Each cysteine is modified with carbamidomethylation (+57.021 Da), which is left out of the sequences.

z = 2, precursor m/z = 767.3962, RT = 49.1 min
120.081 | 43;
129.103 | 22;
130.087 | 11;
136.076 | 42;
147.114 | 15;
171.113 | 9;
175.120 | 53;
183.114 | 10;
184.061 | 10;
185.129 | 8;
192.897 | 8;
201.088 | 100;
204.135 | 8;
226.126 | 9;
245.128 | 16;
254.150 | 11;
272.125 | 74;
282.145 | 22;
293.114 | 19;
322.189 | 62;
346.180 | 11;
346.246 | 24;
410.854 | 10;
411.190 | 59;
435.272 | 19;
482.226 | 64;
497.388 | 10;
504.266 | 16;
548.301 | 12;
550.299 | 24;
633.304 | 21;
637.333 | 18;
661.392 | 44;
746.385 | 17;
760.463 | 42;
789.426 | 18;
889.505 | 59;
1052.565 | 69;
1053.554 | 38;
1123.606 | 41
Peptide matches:
1. [Gln->pyro-Glu]-QVAEAYEVLSDAKK (99%)
Mods: cyclisation to pyroglutamate on the N-terminus
Formula: C68H108N16O24
Monoisotopic mass: 1532.7722 Da
Intensity explained: 64%
Residues the ladder does not order: Q1-A3, S10-D11, A12-K13
Peaks accounted for:
120.081 | 43 none;
129.103 | 22 y1-H2O;
130.087 | 11 y1-NH3;
136.076 | 42 immonium Y;
147.114 | 15 y1;
171.113 | 9 internal-VA;
175.120 | 53 none;
183.114 | 10 a2;
184.061 | 10 none;
185.129 | 8 none;
192.897 | 8 none;
201.088 | 100 internal-AE;
204.135 | 8 none;
226.126 | 9 none;
245.128 | 16 none;
254.150 | 11 a3;
272.125 | 74 internal-AEA;
282.145 | 22 b3;
293.114 | 19 internal-YE;
322.189 | 62 none;
346.180 | 11 none;
346.246 | 24 y3;
410.854 | 10 none;
411.190 | 59 b4;
435.272 | 19 none;
482.226 | 64 b5;
497.388 | 10 none;
504.266 | 16 none;
548.301 | 12 y5;
550.299 | 24 none;
633.304 | 21 none;
637.333 | 18 none;
661.392 | 44 y6;
746.385 | 17 none;
760.463 | 42 y7;
789.426 | 18 none;
889.505 | 59 y8;
1052.565 | 69 y9;
1053.554 | 38 none;
1123.606 | 41 y10

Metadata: Source organism: Homo sapiens. Enzyme: trypsin. The data were collected using HCD fragmentation.